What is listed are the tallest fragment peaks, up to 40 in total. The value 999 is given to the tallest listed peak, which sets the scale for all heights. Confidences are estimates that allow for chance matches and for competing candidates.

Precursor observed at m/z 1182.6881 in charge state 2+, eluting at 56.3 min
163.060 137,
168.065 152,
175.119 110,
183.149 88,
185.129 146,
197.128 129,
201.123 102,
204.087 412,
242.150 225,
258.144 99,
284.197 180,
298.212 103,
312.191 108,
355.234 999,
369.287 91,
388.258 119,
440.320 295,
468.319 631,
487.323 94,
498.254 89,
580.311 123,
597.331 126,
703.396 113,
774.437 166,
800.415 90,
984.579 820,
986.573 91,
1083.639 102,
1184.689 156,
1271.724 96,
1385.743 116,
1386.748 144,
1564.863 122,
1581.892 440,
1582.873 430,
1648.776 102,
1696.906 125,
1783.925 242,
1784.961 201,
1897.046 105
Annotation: y3 388.26, y4 487.32, y6 703.40, y7 774.44, y9 984.58, y10 1083.64, y11 1184.69, y12 1271.72, y13 1386.75, y15 1582.87, y16 1696.91, y17 1783.93, y18 1897.05, b2 185.13, b3 298.21, b4 355.23, b5 468.32, y2-NH3 258.14, y15-H2O 1564.86, a5 440.32, internal PV 197.13, internal IS 201.12, internal LQ 242.15, internal IIG 284.20, internal PIASE 498.25
Rank 1: AIIGIISNPVN[Deamidated]STVPIASEVLQK
Est. probability: 90%
Also possible: AIIGIISN[Deamidated]PVNSTVPIASEVLQK (10%)
These differ only in where the modification sits.
Mods: deamidation on N11; Elemental formula: C106H182N26O34; Precursor mass error: +12.9 ppm; Explained intensity: 71%; Observed mass: 2363.362 Da

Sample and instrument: Peptides were generated by digestion with trypsin. Acquired on Q Exactive HF.